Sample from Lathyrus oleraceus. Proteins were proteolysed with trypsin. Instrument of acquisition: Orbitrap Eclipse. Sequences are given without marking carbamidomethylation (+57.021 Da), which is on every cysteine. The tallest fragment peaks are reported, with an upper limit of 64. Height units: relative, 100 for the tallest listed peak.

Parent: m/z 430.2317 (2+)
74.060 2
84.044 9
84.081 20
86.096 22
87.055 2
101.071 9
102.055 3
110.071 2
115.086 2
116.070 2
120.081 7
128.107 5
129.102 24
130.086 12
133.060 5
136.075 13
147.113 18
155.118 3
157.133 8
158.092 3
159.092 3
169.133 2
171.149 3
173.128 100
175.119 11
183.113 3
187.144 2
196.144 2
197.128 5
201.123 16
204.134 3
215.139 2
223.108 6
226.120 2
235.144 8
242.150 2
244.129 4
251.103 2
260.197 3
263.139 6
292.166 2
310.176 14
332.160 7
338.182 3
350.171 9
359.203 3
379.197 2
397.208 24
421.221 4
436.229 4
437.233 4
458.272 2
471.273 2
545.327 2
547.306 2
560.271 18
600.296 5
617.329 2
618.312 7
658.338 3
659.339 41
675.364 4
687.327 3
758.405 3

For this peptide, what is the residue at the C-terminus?
Lysine (K)

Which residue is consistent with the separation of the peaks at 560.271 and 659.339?
The separation is 99.068, consistent with valine (V) at residue mass 99.068.

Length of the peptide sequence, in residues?
7 residues in total.

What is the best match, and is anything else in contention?
#1 TVVYSYK (firm, 99%)

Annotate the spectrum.
74.060 is a1 | 84.081 is immonium K-NH3 | 129.102 is y1-H2O | 130.086 is y1-NH3 | 136.075 is immonium Y | 147.113 is y1 | 173.128 is a2 | 183.113 is b2-H2O | 201.123 is b2 | 223.108 is YS-CO internal | 235.144 is VY-CO internal | 251.103 is YS internal | 263.139 is VY internal | 292.166 is y2-H2O | 310.176 is y2 | 332.160 is VYS-H2O internal | 350.171 is VYS internal | 379.197 is y3-H2O | 397.208 is y3 | 421.221 is precursor-H2O++ | 560.271 is y4 | 659.339 is y5 | 758.405 is y6

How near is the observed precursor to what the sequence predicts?
theoretical_mz=430.2316; error=+0.1 ppm.

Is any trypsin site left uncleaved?
No, none.

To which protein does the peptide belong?
Inactive ATP-dependent zinc metalloprotease FTSHI 2 (KIW84_058165, A0A9D5APW6, Pisum sativum), residues 332 to 338.

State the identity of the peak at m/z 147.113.
mz=147.113; ion=y1; description=the last residue (K), charge 1+